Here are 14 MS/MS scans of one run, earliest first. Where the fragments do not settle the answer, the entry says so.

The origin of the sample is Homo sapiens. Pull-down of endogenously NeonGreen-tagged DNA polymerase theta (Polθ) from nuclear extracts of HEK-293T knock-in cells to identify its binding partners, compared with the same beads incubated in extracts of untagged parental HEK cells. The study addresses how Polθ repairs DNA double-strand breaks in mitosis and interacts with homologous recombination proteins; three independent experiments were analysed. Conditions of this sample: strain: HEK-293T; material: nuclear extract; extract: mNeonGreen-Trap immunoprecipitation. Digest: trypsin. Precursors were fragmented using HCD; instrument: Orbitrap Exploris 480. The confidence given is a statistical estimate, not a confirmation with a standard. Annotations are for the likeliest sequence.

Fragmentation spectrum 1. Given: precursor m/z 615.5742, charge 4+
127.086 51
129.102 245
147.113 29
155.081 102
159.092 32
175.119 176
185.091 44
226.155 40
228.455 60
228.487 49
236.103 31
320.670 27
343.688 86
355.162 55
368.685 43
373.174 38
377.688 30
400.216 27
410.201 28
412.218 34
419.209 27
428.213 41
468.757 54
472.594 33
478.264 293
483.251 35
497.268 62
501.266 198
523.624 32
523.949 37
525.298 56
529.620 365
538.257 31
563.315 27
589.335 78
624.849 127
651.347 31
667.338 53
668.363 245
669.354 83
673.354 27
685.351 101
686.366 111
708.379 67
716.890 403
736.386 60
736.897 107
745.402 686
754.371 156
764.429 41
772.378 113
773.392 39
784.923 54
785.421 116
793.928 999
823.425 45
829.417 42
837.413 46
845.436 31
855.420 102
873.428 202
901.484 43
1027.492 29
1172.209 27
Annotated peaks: 175.119 [y1 +R], 686.366 [y6], 343.688 [y6²⁺], 823.425 [y7 +H], 412.218 [y7²⁺], 468.757 [y8²⁺ +I], 525.298 [y9²⁺ +I], 589.335 [y10²⁺ +Q], 624.849 [y11²⁺ +A], 668.363 [y12²⁺ +S], 716.890 [y13²⁺ +P], 478.264 [y13³⁺], 745.402 [y14²⁺ +G], 497.268 [y14³⁺], 793.928 [y15²⁺ +P], 529.620 [y15³⁺], 226.155 [b2 +KP], 400.216 [b4 +SS], 501.266 [b5 +T], 685.351 [b7 +PS], 772.378 [b8 +S], 873.428 [b9 +T], 1027.492 [b11 +PG], 708.379 [y13-NH3²⁺], 736.386 [y14-H2O²⁺], 736.897 [y14-NH3²⁺], 784.923 [y15-H2O²⁺], 785.421 [y15-NH3²⁺], 483.251 [b5-H2O], 667.338 [b7-H2O], 754.371 [b8-H2O], 377.688 [b8-H2O²⁺], 855.420 [b9-H2O], 428.213 [b9-H2O²⁺], 845.436 [a9], 127.086 [internal PG-CO], 155.081 [internal PG], 185.091 [internal PS], 373.174 [internal PSST], 410.201 [internal PGPSA], 538.257 [internal PGPSAQ]
Putative IDs:
* KPSSTPSSTPGPSAQIIHPSNGRR - 0.99
PTMs: none
Formula: C103H171N35O35
Theoretical neutral mass: 2458.2677 Da
Precursor mass error: +0.0 ppm
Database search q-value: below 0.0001
Protein's organism: Homo sapiens
Measured neutral mass: 2458.268 Da

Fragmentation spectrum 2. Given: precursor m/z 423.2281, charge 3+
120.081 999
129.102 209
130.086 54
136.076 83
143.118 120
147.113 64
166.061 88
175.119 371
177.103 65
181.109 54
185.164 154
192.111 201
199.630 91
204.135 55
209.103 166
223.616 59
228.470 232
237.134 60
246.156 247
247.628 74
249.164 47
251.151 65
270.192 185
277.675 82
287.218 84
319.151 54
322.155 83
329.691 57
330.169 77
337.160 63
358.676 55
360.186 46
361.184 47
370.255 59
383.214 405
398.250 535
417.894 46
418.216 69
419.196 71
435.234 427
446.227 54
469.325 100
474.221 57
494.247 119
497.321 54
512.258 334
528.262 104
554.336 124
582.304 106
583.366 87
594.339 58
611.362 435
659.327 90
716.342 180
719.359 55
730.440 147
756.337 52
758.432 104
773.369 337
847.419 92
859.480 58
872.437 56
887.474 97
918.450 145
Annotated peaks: 175.119 [y1 +R], 435.234 [y3 +PY], 582.304 [y4 +F], 719.359 [y5 +H], 360.186 [y5²⁺], 847.419 [y6 +Q], 918.450 [y7 +A], 528.262 [y8²⁺ +H], 185.164 [a2], 337.160 [internal HAQ], 474.221 [internal HAQH], 120.081 [immonium F], 136.076 [immonium Y]
Putative IDs:
* LVHAQHFPYR - 0.99
PTMs: none
Formula: C60H86N18O13
Theoretical neutral mass: 1266.6622 Da
Precursor mass error: +0.2 ppm
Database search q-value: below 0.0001
Protein's organism: Homo sapiens
Measured neutral mass: 1266.662 Da

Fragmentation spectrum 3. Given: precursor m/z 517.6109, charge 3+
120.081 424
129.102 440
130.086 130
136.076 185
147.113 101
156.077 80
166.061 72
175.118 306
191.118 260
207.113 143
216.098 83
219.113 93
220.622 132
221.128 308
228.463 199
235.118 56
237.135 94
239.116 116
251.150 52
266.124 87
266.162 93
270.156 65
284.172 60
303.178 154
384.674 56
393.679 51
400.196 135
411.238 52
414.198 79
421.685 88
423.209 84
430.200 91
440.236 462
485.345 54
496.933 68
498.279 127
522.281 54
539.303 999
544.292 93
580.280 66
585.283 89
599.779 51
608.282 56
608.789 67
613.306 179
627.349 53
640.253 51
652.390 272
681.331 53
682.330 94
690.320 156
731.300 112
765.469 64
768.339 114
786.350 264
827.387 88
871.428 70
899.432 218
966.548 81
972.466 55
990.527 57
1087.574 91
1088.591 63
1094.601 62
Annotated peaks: 175.118 [y1 +R], 303.178 [y2 +Q], 440.236 [y3 +H], 220.622 [y3²⁺], 539.303 [y4 +V], 270.156 [y4²⁺], 652.390 [y5 +I], 765.469 [y6 +L], 966.548 [y8 +SN], 1094.601 [y9 +Q], 219.113 [b2 +AF], 585.283 [b5 +THQ], 786.350 [b7 +SN], 393.679 [b7²⁺], 899.432 [b8 +L], 423.209 [y3-NH3], 522.281 [y4-NH3], 768.339 [b7-H2O], 384.674 [b7-H2O²⁺], 191.118 [a2], 216.098 [internal QS], 237.135 [internal VH], 266.124 [internal HQ], 120.081 [immonium F]
Putative IDs:
* AFTHQSNLIVHQR - 0.99
PTMs: none
Formula: C68H107N23O19
Theoretical neutral mass: 1549.8114 Da
Precursor mass error: -0.3 ppm
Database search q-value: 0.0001
Protein's organism: Homo sapiens
Measured neutral mass: 1549.811 Da

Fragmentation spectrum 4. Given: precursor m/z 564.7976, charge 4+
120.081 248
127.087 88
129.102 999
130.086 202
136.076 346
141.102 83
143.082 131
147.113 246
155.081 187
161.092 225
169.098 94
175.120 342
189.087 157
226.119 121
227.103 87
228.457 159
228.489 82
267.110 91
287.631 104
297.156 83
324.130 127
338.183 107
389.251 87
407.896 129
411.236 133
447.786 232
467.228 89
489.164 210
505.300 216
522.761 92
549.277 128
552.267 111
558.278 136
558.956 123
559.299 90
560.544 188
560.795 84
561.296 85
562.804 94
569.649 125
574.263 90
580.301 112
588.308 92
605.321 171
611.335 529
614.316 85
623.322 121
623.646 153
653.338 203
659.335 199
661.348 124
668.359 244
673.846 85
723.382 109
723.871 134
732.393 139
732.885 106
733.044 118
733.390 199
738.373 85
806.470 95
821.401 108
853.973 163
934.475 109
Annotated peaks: 175.120 [y1 +R], 389.251 [y3 +LT], 605.321 [y5 +SE], 821.401 [y7 +SE], 934.475 [y8 +L], 580.301 [b14³⁺], 623.322 [b15³⁺ +E], 588.308 [y5-NH3], 653.338 [b10-NH3²⁺], 560.544 [p-NH3⁴⁺], 560.795 [p-NH3⁴⁺+i]
Putative IDs:
* RRQLQEERPELSESELTR - 0.90
PTMs: none
Formula: C92H158N32O34
Theoretical neutral mass: 2255.1618 Da
Precursor mass error: -0.2 ppm
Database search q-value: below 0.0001
Protein's organism: Homo sapiens
Measured neutral mass: 2255.161 Da

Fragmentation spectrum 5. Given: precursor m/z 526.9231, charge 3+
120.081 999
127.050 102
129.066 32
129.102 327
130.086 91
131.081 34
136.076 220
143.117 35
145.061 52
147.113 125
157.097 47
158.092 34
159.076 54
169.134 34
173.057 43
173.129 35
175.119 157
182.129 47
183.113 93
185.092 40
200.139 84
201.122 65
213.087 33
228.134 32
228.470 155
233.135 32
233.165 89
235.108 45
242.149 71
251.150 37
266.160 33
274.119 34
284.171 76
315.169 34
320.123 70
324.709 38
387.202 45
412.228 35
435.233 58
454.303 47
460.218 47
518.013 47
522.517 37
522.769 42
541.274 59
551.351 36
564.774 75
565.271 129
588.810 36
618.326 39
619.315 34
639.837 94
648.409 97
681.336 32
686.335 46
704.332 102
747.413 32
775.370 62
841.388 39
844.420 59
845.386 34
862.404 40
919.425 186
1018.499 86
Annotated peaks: 147.113 [y1 +K], 284.171 [y2 +H], 412.228 [y3 +Q], 541.274 [y4 +E], 704.332 [y5 +Y], 775.370 [y6 +A], 862.404 [y7 +S], 919.425 [y8 +G], 460.218 [y8²⁺], 1018.499 [y9 +V], 173.057 [b2 +GD], 320.123 [b3 +F], 129.102 [y1-H2O], 130.086 [y1-NH3], 266.160 [y2-H2O], 686.335 [y5-H2O], 845.386 [y7-NH3], 564.774 [y10-H2O²⁺], 565.271 [y10-NH3²⁺], 145.061 [a2], 131.081 [internal SA-CO], 157.097 [internal VG], 159.076 [internal SA], 200.139 [internal QV-CO], 228.134 [internal QV], 235.108 [internal AY], 242.149 [internal IQ], 120.081 [immonium F], 136.076 [immonium Y]
Putative IDs:
* GDFIQVGSAYEQHK - 0.99
PTMs: none
Formula: C70H103N19O23
Theoretical neutral mass: 1577.7474 Da
Precursor mass error: +0.0 ppm
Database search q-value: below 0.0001
Protein's organism: Homo sapiens
Measured neutral mass: 1577.747 Da

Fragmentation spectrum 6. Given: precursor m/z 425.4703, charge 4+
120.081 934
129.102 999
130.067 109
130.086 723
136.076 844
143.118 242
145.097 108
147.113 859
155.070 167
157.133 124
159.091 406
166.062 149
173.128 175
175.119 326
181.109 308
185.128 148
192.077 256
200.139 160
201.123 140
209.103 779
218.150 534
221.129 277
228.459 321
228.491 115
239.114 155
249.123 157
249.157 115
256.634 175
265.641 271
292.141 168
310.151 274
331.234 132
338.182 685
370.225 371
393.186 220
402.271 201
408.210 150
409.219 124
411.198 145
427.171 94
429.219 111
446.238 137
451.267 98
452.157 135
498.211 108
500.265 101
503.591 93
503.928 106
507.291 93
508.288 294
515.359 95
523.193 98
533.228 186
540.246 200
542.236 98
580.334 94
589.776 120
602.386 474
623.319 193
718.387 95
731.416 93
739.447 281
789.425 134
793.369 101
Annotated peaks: 147.113 [y1 +K], 218.150 [y2 +A], 331.234 [y3 +L], 402.271 [y4 +A], 515.359 [y5 +L], 602.386 [y6 +S], 739.447 [y7 +H], 370.225 [y7²⁺], 310.151 [b3 +TAH], 411.198 [b4 +T], 129.102 [y1-H2O], 130.086 [y1-NH3], 200.139 [y2-H2O], 201.123 [y2-NH3], 292.141 [b3-H2O], 393.186 [b4-H2O], 145.097 [a2], 338.182 [internal HSL], 409.219 [internal HSLA], 498.211 [internal SWHS], 120.081 [immonium F], 159.091 [immonium W]
Putative IDs:
* TAHTFESWHSLALAK - 0.99
PTMs: none
Formula: C78H115N21O22
Theoretical neutral mass: 1697.8526 Da
Precursor mass error: -0.3 ppm
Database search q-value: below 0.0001
Protein's organism: Homo sapiens
Measured neutral mass: 1697.852 Da

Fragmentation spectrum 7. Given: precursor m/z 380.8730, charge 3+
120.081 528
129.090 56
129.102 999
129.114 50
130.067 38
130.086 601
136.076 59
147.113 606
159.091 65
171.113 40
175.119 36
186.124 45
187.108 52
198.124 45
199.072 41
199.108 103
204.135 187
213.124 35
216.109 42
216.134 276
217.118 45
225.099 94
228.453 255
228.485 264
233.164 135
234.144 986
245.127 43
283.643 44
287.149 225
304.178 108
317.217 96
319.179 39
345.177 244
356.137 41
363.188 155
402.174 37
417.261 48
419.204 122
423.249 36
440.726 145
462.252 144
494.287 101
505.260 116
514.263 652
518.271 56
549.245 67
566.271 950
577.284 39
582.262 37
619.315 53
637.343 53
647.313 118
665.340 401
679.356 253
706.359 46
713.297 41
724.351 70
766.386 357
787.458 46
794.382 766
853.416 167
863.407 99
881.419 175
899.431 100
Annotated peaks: 147.113 [y1 +K], 234.144 [y2 +S], 363.188 [y3 +E], 462.252 [y4 +V], 577.284 [y5 +D], 724.351 [y6 +F], 440.726 [y7²⁺ +R], 514.263 [y8²⁺ +F], 417.261 [b3 +LFR], 679.356 [b5 +FD], 129.102 [y1-H2O], 130.086 [y1-NH3], 216.134 [y2-H2O], 217.118 [y2-NH3], 345.177 [y3-H2O], 505.260 [y8-H2O²⁺], 233.164 [a2], 304.178 [internal FR], 419.204 [internal RFD], 518.271 [internal RFDV], 566.271 [internal FRFD], 120.081 [immonium F], 129.114 [immonium R]
Putative IDs:
* LFRFDVESK - 0.99
PTMs: none
Formula: C53H81N13O15
Theoretical neutral mass: 1139.5975 Da
Precursor mass error: -0.3 ppm
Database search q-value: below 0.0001
Protein's organism: Homo sapiens
Measured neutral mass: 1139.597 Da

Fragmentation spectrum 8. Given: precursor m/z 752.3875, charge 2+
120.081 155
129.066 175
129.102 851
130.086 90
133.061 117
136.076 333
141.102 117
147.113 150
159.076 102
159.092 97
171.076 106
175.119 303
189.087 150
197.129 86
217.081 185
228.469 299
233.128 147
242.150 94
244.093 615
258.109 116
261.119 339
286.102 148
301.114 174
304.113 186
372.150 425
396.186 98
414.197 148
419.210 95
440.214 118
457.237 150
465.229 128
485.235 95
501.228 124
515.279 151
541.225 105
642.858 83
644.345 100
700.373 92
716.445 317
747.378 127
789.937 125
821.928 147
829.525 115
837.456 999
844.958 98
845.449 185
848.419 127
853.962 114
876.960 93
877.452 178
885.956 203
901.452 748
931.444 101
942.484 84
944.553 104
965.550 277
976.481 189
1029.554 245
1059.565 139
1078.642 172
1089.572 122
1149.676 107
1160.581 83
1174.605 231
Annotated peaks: 175.119 [y1 +R], 716.445 [y6], 829.525 [y7 +I], 944.553 [y8 +D], 1059.565 [y9 +D], 1174.605 [y10 +D], 644.345 [y11²⁺ +L], 217.081 [b2 +TD], 189.087 [a2]
Putative IDs:
* TDLDDDITALKQR - 0.90
PTMs: none
Formula: C62H106N18O25
Theoretical neutral mass: 1502.7577 Da
Precursor mass error: +1.9 ppm
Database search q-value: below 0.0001
Protein's organism: Homo sapiens
Measured neutral mass: 1502.760 Da

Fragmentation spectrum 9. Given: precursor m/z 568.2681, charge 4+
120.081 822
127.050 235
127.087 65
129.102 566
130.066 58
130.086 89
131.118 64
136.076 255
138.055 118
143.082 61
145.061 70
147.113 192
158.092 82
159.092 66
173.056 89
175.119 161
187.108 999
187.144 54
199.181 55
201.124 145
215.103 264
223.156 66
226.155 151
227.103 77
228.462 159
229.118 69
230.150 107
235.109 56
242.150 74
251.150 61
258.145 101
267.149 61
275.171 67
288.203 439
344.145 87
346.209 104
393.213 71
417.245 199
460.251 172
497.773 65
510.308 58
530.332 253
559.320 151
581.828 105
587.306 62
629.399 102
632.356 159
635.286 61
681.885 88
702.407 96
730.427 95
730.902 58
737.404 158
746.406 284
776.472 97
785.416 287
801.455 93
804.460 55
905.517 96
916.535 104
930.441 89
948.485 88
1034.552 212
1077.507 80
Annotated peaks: 175.119 [y1 +R], 288.203 [y2 +L], 460.251 [y4 +GD], 559.320 [y5 +V], 785.416 [y7 +PE], 393.213 [y7²⁺], 948.485 [y8 +Y], 173.056 [b2 +GD], 158.092 [y1-NH3], 145.061 [a2], 120.081 [immonium F], 136.076 [immonium Y]
Putative IDs:
* GDFFYHSENPKYPEVGDLR - 0.90
PTMs: none
Formula: C104H144N26O32
Theoretical neutral mass: 2269.0440 Da
Precursor mass error: -0.3 ppm
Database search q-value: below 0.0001
Protein's organism: Homo sapiens
Measured neutral mass: 2269.043 Da

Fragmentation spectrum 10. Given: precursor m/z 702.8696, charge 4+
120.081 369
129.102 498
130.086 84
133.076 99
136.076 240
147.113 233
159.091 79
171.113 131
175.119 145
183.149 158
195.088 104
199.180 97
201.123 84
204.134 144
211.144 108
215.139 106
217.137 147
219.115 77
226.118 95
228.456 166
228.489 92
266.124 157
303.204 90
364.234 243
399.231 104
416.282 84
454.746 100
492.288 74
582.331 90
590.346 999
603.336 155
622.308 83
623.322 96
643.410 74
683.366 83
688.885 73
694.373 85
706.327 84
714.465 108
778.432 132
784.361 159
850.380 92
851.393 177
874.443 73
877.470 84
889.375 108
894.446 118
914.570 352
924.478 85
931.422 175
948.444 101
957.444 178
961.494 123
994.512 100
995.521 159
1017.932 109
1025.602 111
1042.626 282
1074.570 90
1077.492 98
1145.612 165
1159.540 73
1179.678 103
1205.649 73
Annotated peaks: 147.113 [y1 +K], 204.134 [y2 +G], 961.494 [y9], 1074.570 [y10 +I], 1145.612 [y11 +A], 894.446 [y17²⁺], 683.366 [b6], 454.746 [b8²⁺ +PQ], 924.478 [b17²⁺], 129.102 [y1-H2O], 130.086 [y1-NH3], 171.113 [a2]
Putative IDs:
* TPVKEQPQLTSTCHIAISNSENLLGK - 0.90
PTMs: none
Formula: C120H202N34O41S
Theoretical neutral mass: 2807.4487 Da
Precursor mass error: +0.2 ppm
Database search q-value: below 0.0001
Protein's organism: Homo sapiens
Measured neutral mass: 2807.449 Da

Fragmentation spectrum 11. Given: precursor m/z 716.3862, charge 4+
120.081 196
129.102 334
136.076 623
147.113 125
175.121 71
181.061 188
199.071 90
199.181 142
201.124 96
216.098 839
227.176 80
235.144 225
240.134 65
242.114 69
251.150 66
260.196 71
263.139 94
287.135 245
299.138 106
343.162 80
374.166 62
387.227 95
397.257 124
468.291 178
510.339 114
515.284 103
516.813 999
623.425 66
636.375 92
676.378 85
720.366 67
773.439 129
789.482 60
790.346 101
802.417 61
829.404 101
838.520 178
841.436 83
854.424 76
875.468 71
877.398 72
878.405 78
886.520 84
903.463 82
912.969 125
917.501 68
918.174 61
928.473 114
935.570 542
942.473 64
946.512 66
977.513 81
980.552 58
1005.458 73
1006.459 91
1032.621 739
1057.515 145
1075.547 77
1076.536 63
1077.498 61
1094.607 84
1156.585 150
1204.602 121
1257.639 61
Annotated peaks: 147.113 [y1 +K], 260.196 [y2 +I], 397.257 [y3 +H], 510.339 [y4 +I], 623.425 [y5 +I], 838.520 [y8 +GSA], 935.570 [y9 +P], 468.291 [y9²⁺], 1032.621 [y10 +P], 516.813 [y10²⁺], 980.552 [y18²⁺], 1094.607 [y20²⁺ +DI], 216.098 [b2 +SQ], 287.135 [b3 +A], 374.166 [b4 +S], 129.102 [y1-H2O], 199.071 [b2-NH3], 1076.536 [b21-NH3²⁺], 199.181 [internal II-CO], 201.124 [internal TV], 227.176 [internal II], 242.114 [internal PGS], 251.150 [internal IH], 343.162 [internal DIN]
Putative IDs:
* SQASTTVDINTQVEKEVPPGSAIIHIK - 0.99
PTMs: none
Formula: C124H208N34O43
Theoretical neutral mass: 2861.5135 Da
Precursor mass error: +0.8 ppm
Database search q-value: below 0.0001
Protein's organism: Homo sapiens
Measured neutral mass: 2861.516 Da

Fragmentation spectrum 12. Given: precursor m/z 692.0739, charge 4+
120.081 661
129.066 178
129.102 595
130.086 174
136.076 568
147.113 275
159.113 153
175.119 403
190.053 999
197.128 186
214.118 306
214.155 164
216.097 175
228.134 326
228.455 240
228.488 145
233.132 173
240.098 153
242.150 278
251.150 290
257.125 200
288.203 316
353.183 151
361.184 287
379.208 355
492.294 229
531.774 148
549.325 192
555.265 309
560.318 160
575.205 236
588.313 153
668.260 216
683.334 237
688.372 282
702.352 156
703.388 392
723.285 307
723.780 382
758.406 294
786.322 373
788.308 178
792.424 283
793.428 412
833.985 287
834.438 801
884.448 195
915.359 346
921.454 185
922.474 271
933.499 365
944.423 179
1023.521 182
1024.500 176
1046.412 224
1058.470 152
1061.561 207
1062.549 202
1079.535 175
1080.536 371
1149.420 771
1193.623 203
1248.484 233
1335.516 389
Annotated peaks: 175.119 [y1 +R], 361.184 [y3 +GE], 555.265 [y5 +GH], 683.334 [y6 +Q], 786.322 [y7 +C], 915.359 [y8 +E], 1046.412 [y9 +M], 1149.420 [y10 +C], 575.205 [y10²⁺], 1248.484 [y11 +V], 1335.516 [y12 +S], 668.260 [y12²⁺], 251.150 [b2 +IH], 379.208 [b3 +Q], 492.294 [b4 +I], 549.325 [b5 +G], 703.388 [b7 +PG], 834.438 [b8 +M], 933.499 [b9 +V], 1061.561 [b10 +Q], 723.285 [y13-H2O²⁺], 723.780 [y13-NH3²⁺], 214.155 [internal QI-CO], 216.097 [internal QS], 228.134 [internal VQ], 242.150 [internal QI], 257.125 [internal QQ]
Putative IDs:
* IHQIGPGMVQQIQSVCMECQGHGER - 0.99
PTMs: none
Formula: C113H185N37O36S4
Theoretical neutral mass: 2764.2666 Da
Precursor mass error: -0.0 ppm
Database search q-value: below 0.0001
Protein's organism: Homo sapiens
Measured neutral mass: 2764.266 Da

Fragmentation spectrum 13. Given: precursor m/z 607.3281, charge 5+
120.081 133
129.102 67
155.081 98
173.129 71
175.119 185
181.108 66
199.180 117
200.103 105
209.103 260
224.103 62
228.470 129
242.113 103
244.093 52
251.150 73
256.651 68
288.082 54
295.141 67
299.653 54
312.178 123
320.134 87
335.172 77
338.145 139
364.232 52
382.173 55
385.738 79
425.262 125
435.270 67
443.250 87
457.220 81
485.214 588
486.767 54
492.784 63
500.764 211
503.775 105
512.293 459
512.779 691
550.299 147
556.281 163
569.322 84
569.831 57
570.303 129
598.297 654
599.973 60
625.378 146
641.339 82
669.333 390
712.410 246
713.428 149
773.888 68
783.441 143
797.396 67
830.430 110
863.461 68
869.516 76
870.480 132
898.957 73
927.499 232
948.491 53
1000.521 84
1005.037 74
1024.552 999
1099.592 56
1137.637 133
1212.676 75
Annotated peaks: 175.119 [y1 +R], 948.491 [y16²⁺], 1005.037 [y17²⁺ +L], 1024.552 [b9], 1137.637 [b10 +L], 199.180 [a2], 120.081 [immonium F]
Putative IDs:
* IIFFLVCSTLTHVAFSGIFNKRDFTR - 0.60
* none of these - 0.40
Measured neutral mass: 3031.604 Da

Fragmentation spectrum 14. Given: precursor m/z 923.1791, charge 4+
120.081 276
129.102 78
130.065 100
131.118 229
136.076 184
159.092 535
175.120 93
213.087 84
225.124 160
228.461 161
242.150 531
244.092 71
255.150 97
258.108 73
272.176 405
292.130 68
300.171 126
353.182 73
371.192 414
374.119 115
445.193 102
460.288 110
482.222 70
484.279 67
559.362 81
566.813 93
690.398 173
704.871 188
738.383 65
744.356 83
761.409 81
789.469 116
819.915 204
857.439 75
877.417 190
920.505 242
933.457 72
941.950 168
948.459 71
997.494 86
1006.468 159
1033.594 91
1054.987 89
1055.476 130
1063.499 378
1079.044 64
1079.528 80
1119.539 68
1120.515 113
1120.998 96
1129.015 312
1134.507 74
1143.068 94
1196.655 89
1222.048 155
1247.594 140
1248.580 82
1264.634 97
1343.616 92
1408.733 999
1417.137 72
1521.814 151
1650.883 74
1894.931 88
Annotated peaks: 175.120 [y1 +R], 566.813 [y9²⁺], 738.383 [y12²⁺ +EVD], 819.915 [y13²⁺ +Y], 877.417 [y14²⁺ +D], 941.950 [y15²⁺ +E], 1006.468 [y16²⁺ +E], 1063.499 [y17²⁺ +N], 1129.015 [y18²⁺ +M], 1222.048 [y19²⁺ +W], 1417.137 [y22²⁺ +FNE], 300.171 [b2 +WI], 744.356 [b6], 857.439 [b7 +I], 1247.594 [b10 +FNE], 1054.987 [y17-NH3²⁺], 1120.515 [y18-NH3²⁺], 272.176 [a2], 244.092 [internal NE], 374.119 [internal EED], 445.193 [internal LDTD], 120.081 [immonium F], 136.076 [immonium Y], 159.092 [immonium W]
Putative IDs:
* WILDTDIFNEWMNEEDYEVDENRKPVSFR - 0.99
PTMs: none
Formula: C165H237N41O54S
Theoretical neutral mass: 3688.6780 Da
Precursor mass error: +2.5 ppm
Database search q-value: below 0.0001
Protein's organism: Homo sapiens
Measured neutral mass: 3688.687 Da
Looks chimeric with: LQELGAYVDEELPDYIMVMVANKK, charge 3, m/z 923.47; its peaks: 242.150 [b2], 371.192 [b3], 460.288 [y4], 484.279 [b4], 690.398 [y6], 789.469 [y7], 920.505 [y8], 1033.594 [y9], 1196.655 [y10], 1408.733 [y12], 1521.814 [y13], 1894.931 [y16]